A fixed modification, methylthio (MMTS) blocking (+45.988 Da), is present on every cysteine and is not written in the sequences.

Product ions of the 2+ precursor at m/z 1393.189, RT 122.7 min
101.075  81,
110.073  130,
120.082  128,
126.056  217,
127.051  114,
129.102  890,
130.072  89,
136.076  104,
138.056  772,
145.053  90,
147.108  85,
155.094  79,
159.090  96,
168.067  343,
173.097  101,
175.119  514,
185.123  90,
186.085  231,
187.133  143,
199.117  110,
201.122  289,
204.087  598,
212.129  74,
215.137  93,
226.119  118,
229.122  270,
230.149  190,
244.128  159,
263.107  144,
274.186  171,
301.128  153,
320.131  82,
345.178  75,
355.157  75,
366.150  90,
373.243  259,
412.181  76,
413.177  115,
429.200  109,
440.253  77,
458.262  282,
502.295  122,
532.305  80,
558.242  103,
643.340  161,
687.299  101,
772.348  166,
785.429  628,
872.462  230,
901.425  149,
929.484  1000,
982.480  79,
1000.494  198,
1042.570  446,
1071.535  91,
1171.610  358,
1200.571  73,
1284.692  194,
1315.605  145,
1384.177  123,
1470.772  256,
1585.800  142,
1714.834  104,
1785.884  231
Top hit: ITKDGQEEVAEDWLEIGSPWEVVR, 99%
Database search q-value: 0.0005 | Measured neutral mass: 2784.363 Da | Order not fixed by the main ion series: I1-T2, K3-D4, G5-Q6, P19-W20, E21-V22
Fragment annotation:
| m/z | ion |
|---|---|
| 175.119 | y(1) |
| 274.186 | y(2) |
| 502.295 | y(4) |
| 785.429 | y(6) |
| 872.462 | y(7) |
| 929.484 | y(8) |
| 1042.570 | y(9) |
| 1171.610 | y(10) |
| 1284.692 | y(11) |
| 1470.772 | y(12) |
| 1585.800 | y(13) |
| 1714.834 | y(14) |
| 1785.884 | y(15) |
| 215.137 | b(2) |
| 458.262 | b(4) |
| 643.340 | b(6) |
| 901.425 | b(8) |
| 1000.494 | b(9) |
| 1071.535 | b(10) |
| 1200.571 | b(11) |
| 1315.605 | b(12) |
| 440.253 | b(4)-H2O |
| 982.480 | b(9)-H2O |
| 1384.177 | parent-H2O 2+ |
| 230.149 | internal-TK |
| 244.128 | internal-KD |
| 345.178 | internal-TKD |
| 429.200 | internal-EEVA |
| 159.090 | immonium W |

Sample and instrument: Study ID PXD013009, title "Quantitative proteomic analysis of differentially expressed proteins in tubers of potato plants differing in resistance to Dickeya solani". The sample was taken from Solanum tuberosum. Protease: trypsin. Acquired on Q Exactive.